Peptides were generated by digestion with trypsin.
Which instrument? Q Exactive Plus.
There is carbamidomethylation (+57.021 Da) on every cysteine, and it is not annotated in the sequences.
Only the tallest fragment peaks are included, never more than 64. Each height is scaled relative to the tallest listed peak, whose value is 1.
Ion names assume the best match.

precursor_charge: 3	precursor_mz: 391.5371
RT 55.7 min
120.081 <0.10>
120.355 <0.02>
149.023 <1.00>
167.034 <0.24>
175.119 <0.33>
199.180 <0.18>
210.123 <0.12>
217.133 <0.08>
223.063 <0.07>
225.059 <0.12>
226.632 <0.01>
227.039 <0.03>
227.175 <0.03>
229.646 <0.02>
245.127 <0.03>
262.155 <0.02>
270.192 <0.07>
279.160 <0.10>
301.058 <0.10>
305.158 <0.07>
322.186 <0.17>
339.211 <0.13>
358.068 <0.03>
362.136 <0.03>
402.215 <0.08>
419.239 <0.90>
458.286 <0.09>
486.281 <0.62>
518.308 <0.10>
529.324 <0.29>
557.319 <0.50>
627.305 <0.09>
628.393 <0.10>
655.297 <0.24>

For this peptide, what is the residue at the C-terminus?
R = arginine.

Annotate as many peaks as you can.
175.119  y(1) +R
322.186  y(2) +F
419.239  y(3) +P
210.123  y(3)(2+)
518.308  y(4) +V
270.192  b(2) +RL
655.297  b(5) +S[+79.9663]FA
305.158  y(2)-NH3
402.215  y(3)-NH3
339.211  b(3)-H3PO4
486.281  b(4)-H3PO4
557.319  b(5)-H3PO4
279.160  b(5)-H3PO4(2+)
627.305  a(5)
217.133  internal-PF-CO
245.127  internal-PF
120.081  imm F

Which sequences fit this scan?
- RLS[+79.9663]FAVPFR (0.99)

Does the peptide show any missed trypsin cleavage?
The chain stayed uncut after R1, which makes 1.

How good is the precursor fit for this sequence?
The calculated m/z equals 391.5374; accordingly, the error equals -0.7 ppm.

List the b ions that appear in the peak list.
b2 and b5.